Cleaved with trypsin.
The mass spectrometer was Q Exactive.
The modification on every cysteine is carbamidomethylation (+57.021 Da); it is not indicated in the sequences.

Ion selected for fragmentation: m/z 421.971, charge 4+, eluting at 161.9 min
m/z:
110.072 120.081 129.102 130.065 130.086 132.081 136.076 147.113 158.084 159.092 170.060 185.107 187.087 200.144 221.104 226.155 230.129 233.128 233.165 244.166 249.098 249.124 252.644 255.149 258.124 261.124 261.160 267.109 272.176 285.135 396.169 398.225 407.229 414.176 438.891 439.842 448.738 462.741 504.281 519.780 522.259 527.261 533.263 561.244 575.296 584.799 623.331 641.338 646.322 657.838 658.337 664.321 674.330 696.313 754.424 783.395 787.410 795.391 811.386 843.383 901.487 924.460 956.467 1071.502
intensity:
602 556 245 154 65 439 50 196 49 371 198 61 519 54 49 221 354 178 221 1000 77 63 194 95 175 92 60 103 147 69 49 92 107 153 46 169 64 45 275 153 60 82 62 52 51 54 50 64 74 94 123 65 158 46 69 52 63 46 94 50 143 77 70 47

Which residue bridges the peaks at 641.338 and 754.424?
The two peaks differ by 113.086; this matches leucine or isoleucine (L/I), residue mass 113.084.

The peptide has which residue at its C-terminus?
Lysine, K.

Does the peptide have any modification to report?
Negative.

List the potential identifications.
* AWLFEHFLHPYPK | 0.99

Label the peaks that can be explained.
110.072 [immonium H], 120.081 [immonium F], 129.102 [y1-H2O], 130.086 [y1-NH3], 136.076 [immonium Y], 147.113 [y1], 159.092 [immonium W], 226.155 [y2-H2O], 230.129 [a2], 233.128 [internal PY-CO], 233.165 [internal LF-CO], 244.166 [y2], 249.098 [internal EH-H2O], 252.644 [y4++], 258.124 [b2], 261.124 [internal PY], 261.160 [internal LF], 267.109 [internal EH], 285.135 [internal HF], 396.169 [internal FEH-H2O], 407.229 [y3], 414.176 [internal FEH], 438.891 [y10+++], 504.281 [y4], 519.780 [y8++], 527.261 [internal LFEH], 561.244 [internal FEHF], 575.296 [y9-H2O++], 641.338 [y5], 657.838 [y10++], 658.337 [y10++ iso1], 754.424 [y6], 901.487 [y7]

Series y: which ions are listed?
y1, y2, y3, y4, y5, y6, y7, y8 and y10.

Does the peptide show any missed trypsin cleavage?
Missed cleavages: none.

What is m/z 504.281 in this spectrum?
The annotation at m/z 504.281 is y4, which stands for the last 4 residues (PYPK), charge 1+.

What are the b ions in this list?
b2.